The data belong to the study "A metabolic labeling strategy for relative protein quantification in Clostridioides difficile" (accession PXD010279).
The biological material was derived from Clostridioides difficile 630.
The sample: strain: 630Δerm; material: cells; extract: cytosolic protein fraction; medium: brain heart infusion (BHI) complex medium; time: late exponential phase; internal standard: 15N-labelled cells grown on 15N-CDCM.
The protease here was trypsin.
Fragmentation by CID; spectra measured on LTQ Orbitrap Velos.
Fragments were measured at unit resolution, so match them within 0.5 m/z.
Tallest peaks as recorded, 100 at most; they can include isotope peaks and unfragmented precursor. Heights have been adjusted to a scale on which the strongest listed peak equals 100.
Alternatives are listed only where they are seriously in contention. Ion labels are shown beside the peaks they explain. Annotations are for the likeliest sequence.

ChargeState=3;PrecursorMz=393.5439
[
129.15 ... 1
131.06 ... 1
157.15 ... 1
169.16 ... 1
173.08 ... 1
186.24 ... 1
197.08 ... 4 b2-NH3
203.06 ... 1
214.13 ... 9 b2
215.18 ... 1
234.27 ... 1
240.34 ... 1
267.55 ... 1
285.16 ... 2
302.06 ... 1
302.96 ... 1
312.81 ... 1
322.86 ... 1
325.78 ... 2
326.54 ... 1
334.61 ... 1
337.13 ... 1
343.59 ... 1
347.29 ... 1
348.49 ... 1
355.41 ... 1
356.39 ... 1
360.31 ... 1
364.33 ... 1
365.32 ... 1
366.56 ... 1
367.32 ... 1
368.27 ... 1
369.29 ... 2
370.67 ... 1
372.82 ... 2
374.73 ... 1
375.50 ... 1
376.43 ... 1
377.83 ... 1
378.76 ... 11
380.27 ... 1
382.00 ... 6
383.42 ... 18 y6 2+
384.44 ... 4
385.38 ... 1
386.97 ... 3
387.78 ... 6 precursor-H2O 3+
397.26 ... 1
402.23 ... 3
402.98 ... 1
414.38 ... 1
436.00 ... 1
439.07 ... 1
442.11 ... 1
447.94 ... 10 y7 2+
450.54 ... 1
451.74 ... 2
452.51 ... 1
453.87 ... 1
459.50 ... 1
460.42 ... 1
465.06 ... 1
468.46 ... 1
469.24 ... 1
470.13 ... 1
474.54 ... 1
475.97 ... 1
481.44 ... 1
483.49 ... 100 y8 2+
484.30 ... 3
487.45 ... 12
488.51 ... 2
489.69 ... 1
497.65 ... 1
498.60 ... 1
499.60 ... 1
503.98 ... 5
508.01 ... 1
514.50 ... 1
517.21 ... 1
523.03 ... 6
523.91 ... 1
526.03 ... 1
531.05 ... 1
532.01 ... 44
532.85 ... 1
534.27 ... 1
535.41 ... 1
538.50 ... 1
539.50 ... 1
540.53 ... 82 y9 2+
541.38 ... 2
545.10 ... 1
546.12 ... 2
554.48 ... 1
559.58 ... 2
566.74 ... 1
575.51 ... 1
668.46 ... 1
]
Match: VNAEDRFLSK
Conf.: 99%
Formula: C51H83N15O17
Error: +0.6 ppm
Matched intensity: 58%
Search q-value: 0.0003
From protein: GMP synthase [glutamine-hydrolyzing] (guaA, Q18CT8)
Protein's organism: Clostridioides difficile